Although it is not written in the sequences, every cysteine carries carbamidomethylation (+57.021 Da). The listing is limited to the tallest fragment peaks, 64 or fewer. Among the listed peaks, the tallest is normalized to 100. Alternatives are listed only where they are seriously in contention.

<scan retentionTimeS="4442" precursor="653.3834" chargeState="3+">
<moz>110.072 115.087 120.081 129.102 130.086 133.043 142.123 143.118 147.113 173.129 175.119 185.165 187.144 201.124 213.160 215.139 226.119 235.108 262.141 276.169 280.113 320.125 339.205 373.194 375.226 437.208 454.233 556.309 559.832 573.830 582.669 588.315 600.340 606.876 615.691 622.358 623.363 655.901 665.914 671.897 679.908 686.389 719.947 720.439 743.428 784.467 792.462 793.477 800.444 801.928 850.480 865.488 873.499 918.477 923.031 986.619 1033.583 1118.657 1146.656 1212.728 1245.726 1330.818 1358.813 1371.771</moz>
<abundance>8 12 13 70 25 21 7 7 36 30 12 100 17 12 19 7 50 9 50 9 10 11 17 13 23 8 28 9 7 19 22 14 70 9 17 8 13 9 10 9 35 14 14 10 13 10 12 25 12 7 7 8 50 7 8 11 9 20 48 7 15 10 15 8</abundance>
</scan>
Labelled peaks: 147.113 [y1], 262.141 [y2], 375.226 [y3], 600.340 [y5], 784.467 [y7], 655.901 [y11++], 719.947 [y12++], 793.477 [y13++], 873.499 [y14++], 582.669 [y14+++], 923.031 [y15++], 615.691 [y15+++], 213.160 [b2], 373.194 [b3], 1245.726 [b10], 623.363 [b10++], 1358.813 [b11], 679.908 [b11++], 792.462 [b13++], 129.102 [y1-H2O], 130.086 [y1-NH3], 185.165 [a2], 1330.818 [a11], 226.119 [int(PQ)], 339.205 [int(IPQ)], 454.233 [int(PQID)], 120.081 [imm F], 133.043 [imm C(cam)]
First choice: LVCFKKRIEAIPQIDK
Probability correct: 99%
Molecular formula: C89H152N24O23S | Precursor error: +5.1 ppm | Matched intensity: 65% | Bonds covered: 11 of 15 | Protein: Glutathione S-transferase class-mu 26 kDa isozyme (P08515) | Protein positions: 176-191 | Residues whose order the peaks leave open: K6-E9, P12-Q13

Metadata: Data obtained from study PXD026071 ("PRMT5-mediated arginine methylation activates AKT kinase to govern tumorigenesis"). In terms of species, the sample is from Homo sapiens. Recorded for this sample: strain: HEK293T; material: cells; genotype: HA-AKT1 overexpression; time: 48 h post transfection; extract: HA immunoprecipitation, AKT1 gel band. Digested with trypsin. Fragmentation by HCD; spectra measured on Orbitrap Fusion Lumos.